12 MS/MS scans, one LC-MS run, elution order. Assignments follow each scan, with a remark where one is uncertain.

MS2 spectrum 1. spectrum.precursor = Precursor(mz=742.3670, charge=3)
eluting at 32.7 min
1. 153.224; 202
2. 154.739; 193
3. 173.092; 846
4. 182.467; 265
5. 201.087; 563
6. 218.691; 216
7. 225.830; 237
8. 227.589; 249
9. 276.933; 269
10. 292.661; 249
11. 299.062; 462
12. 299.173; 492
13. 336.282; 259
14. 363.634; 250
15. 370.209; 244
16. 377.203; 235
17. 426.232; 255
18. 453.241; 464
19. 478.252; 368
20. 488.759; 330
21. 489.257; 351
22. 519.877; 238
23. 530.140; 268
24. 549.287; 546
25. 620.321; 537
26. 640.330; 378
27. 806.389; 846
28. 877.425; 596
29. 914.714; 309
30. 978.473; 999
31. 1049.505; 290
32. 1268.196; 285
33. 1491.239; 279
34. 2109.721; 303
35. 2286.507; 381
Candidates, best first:
1. AEPPKTESPPAAATADAAATTEK, probable, 90%
Modifications: none; Share of listed intensity explained: 47%; Bond coverage: 9 of 22; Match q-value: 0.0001; Order not fixed by the main ion series: A1-E2, P3-A12, D16-A17, T21-K23
What each peak is:
y10	978.473
a2	173.092
y8	806.389
y9	877.425
b2	201.087
y5	549.287
y6	620.321
internal PPKTES	640.330
y4	478.252
y11	1049.505
y3	377.203

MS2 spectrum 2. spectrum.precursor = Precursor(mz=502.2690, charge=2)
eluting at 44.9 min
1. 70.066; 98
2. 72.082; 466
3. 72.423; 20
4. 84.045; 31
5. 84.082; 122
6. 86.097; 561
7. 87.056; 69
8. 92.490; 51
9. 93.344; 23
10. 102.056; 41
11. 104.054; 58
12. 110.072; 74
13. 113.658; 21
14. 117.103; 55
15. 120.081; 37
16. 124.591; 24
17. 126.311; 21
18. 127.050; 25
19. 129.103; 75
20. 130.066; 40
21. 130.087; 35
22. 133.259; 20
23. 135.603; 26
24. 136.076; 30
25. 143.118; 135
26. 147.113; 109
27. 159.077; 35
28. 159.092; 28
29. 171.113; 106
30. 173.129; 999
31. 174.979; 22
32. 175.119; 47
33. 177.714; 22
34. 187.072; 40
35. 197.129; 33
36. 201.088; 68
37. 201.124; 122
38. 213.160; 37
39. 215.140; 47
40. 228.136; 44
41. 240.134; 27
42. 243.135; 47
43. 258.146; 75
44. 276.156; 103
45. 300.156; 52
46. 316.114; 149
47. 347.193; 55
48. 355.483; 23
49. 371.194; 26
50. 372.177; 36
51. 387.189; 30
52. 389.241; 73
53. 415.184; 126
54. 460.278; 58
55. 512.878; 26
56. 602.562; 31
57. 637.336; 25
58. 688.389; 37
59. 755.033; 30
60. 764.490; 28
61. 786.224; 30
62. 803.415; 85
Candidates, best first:
1. SLDAEVIEK, confident, 99%
Modifications: none; Share of listed intensity explained: 70%; Bond coverage: 6 of 8; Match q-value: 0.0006; Order not fixed by the main ion series: S1-L2, E5-V6
What each peak is:
a2	173.129
immonium L/I	86.097
immonium V	72.082
internal DAE	316.114
internal DAEV	415.184
immonium K-NH3	84.082
b2	201.124
y1	147.113
y2	276.156
y7	803.415
y2-H2O	258.146
y1-H2O	129.103
y3	389.241
internal AE	201.088
internal LDA	300.156
internal IE-CO	215.140
internal IE	243.135
immonium E	102.056
internal DA	187.072
y6	688.389
internal VI	213.160
y1-NH3	130.087
internal DA-CO	159.077
immonium E-H2O	84.045
b4	387.189

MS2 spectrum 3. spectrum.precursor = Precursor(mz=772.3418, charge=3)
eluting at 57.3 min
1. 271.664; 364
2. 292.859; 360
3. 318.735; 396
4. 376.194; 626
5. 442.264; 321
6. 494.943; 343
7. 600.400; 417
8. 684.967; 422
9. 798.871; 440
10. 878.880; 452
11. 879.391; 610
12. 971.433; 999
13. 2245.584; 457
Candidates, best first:
1. TGSQGQC[Carbamidomethyl]TQVRVEFMDDSNR, possible, 60%
2. another sequence or form, possible, 40%
What each peak is:
y16²⁺	971.433
y3	376.194
y14²⁺	878.880
y13²⁺	798.871

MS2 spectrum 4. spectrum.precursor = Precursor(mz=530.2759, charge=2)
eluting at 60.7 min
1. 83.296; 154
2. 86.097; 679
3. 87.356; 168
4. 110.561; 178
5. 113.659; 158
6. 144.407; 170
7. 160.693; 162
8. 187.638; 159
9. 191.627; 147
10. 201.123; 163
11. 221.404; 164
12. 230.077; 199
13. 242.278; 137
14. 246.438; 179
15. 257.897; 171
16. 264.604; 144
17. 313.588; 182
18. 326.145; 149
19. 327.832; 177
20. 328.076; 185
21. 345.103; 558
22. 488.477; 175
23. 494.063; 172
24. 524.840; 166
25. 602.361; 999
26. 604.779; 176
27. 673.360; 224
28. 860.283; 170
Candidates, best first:
1. DNDLAAVVSR, probable, 90%
Modifications: none; Share of listed intensity explained: 41%; Bond coverage: 3 of 9; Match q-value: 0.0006; Order not fixed by the main ion series: D1-N2, A5-R10
What each peak is:
y6	602.361
immonium L/I	86.097
b3	345.103
b2	230.077
b3-NH3	328.076

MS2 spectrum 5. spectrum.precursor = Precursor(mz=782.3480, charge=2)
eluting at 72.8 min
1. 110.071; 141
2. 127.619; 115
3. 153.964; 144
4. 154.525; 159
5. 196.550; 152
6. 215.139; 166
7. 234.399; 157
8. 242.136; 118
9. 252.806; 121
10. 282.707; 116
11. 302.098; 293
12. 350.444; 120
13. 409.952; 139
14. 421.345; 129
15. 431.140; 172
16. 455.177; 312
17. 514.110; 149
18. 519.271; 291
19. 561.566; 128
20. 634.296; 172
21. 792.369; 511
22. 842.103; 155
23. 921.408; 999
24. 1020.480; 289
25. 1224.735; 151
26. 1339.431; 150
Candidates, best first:
1. ELDDAVESADVMNR, probable, 90%
Modifications: none; Share of listed intensity explained: 55%; Bond coverage: 5 of 13; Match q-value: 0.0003; Order not fixed by the main ion series: E1-A5, S8-A9, V11-R14
What each peak is:
y8	921.408
y7	792.369
b4-H2O	455.177
internal DDA	302.098
y4	519.271
y9	1020.480
y5	634.296
a2	215.139

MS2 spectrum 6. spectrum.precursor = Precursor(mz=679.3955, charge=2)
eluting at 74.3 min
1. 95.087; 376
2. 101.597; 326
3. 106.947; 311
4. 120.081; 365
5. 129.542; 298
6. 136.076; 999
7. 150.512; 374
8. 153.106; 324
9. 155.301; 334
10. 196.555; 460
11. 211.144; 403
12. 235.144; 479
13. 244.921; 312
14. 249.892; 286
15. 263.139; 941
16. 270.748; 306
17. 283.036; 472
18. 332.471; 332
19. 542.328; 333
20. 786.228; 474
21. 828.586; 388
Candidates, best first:
1. VYIIQAQGLQPK, possible, 60%
2. another sequence or form, possible, 40%
What each peak is:
immonium Y	136.076
b2	263.139
a2	235.144
y5	542.328

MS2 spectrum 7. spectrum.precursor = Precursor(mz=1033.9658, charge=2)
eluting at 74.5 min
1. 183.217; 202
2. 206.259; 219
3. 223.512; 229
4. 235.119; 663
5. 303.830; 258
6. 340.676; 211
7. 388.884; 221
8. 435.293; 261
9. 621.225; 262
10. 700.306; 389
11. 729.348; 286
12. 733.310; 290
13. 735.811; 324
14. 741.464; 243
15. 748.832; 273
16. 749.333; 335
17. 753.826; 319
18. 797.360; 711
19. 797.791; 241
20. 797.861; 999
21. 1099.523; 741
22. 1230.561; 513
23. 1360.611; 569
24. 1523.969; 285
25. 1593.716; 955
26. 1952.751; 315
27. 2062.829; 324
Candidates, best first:
1. SGTVEPHEMSQAISSMGYR, probable, 90%
Modifications: none; Share of listed intensity explained: 46%; Bond coverage: 5 of 18; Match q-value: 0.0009; Order not fixed by the main ion series: S1-E5, H7-E8, S10-I13, S14-R19
What each peak is:
y14²⁺+i	797.861
y14	1593.716
y10	1099.523
y14²⁺	797.360
y11	1230.561
y6	700.306
y13²⁺+i	749.333
y13²⁺	748.832

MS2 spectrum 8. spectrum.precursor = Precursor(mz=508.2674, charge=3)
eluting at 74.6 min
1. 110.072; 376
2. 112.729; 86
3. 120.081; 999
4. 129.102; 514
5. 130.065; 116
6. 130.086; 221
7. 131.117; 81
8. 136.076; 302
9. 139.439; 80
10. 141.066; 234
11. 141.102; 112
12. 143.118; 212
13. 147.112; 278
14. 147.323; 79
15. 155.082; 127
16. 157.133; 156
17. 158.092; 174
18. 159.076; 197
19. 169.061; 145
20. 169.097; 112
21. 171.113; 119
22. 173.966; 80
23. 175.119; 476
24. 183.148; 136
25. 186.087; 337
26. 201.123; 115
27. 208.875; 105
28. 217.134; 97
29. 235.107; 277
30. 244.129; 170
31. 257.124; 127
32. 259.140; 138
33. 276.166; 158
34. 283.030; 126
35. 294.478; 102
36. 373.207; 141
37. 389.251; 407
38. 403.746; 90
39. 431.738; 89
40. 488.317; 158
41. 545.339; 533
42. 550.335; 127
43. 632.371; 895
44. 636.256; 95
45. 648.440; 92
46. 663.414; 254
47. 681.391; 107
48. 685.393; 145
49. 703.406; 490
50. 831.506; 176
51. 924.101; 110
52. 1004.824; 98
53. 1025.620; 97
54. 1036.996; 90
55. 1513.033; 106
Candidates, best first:
1. ANATEYGLASGVITR, confident, 99%
Modifications: none; Share of listed intensity explained: 41%; Bond coverage: 9 of 14; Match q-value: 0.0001; Order not fixed by the main ion series: A1-N2, T4-L8
What each peak is:
y6	632.371
y5	545.339
y7	703.406
y1	175.119
y3	389.251
b2	186.087
immonium Y	136.076
a2	158.092
internal SGV	244.129
y4	488.317
y2	276.166
y7-H2O	685.393
b2-NH3	169.061
y2-NH3	259.140
b3	257.124

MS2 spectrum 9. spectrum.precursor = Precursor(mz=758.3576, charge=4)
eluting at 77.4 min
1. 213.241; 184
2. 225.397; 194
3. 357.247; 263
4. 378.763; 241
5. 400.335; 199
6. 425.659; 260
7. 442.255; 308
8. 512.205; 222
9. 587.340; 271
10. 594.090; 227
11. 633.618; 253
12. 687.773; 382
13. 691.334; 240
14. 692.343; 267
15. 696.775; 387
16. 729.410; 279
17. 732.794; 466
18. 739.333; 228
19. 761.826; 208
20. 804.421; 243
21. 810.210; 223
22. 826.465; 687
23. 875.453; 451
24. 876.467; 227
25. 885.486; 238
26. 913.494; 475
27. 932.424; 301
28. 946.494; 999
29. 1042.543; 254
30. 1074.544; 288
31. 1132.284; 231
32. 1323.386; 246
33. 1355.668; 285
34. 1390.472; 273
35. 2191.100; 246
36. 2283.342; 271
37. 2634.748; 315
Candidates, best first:
1. EC[Carbamidomethyl]HDHEDTPVTAAVLPDTESPAATEPLK, probable, 90%
Modifications: carbamidomethylation on C2; Share of listed intensity explained: 38%; Bond coverage: 8 of 27; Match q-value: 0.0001; Order not fixed by the main ion series: E1-A12, A13-L15, P16-T18, T24-E25, P26-K28
What each peak is:
y19-H2O²⁺	946.494
y8	826.465
y9	913.494
b12²⁺	696.775
b12-H2O²⁺	687.773
y13	1355.668
y7	729.410
y5	587.340
y3	357.247
y10	1042.543

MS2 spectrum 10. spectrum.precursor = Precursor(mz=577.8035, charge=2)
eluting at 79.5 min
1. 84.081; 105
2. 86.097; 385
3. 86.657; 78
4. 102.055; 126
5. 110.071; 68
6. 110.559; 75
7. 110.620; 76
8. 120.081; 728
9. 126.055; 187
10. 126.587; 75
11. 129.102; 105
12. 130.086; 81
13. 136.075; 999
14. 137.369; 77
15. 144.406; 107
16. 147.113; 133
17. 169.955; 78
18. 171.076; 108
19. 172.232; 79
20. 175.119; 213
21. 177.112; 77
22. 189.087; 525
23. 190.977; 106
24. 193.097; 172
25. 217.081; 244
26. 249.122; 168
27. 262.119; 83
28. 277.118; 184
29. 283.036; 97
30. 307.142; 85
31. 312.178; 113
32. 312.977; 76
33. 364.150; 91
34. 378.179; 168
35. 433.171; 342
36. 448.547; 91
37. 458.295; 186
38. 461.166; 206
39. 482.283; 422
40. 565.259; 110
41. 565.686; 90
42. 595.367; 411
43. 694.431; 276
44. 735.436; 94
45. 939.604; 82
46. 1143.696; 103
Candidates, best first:
1. [Gln->pyro-Glu]-QEGYVLGLHR, probable, 95%
Modifications: cyclisation to pyroglutamate on the N-terminus; Share of listed intensity explained: 42%; Bond coverage: 5 of 9; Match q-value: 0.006; Order not fixed by the main ion series: Q1-Y4, G7-L8
What each peak is:
immonium Y	136.075
y4	482.283
y5	595.367
immonium L/I	86.097
a4	433.171
y6	694.431
y1	175.119
b4	461.166
immonium E	102.055
y2	312.178
immonium H	110.071

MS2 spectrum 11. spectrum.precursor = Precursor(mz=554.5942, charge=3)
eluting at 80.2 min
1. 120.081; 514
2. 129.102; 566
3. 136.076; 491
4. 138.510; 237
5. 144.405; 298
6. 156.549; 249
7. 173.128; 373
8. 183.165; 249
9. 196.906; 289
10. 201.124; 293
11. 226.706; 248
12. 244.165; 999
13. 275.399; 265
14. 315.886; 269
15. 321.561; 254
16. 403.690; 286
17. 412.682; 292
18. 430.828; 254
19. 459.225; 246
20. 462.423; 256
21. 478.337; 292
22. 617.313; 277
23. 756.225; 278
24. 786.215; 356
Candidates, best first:
1. SLDNVVEDNMSVDPK, possible, 60%
2. another sequence or form, possible, 40%
What each peak is:
y2	244.165
y1-H2O	129.102
a2	173.128
b2	201.124

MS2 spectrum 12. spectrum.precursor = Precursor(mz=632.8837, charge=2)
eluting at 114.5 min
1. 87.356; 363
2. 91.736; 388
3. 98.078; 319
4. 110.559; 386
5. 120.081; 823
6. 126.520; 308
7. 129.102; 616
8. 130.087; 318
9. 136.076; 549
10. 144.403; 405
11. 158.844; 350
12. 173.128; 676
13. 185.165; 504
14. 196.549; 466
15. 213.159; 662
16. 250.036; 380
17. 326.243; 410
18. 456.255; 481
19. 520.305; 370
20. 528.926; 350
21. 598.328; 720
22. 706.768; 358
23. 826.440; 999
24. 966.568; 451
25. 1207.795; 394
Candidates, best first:
1. VLLLDLAAPSPR, probable, 90%
Modifications: none; Share of listed intensity explained: 31%; Bond coverage: 5 of 11; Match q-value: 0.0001; Order not fixed by the main ion series: V1-L2, D5-L6, P9-R12
What each peak is:
y8	826.440
y6	598.328
b2	213.159
a2	185.165
y4	456.255
b3	326.243

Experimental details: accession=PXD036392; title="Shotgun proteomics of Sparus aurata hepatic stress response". Taxon: Sparus aurata. Experimental condition: material: liver; trial: overcrowding; time: 54 days. Proteins were subjected to digestion with trypsin. Acquisition instrument: Q Exactive.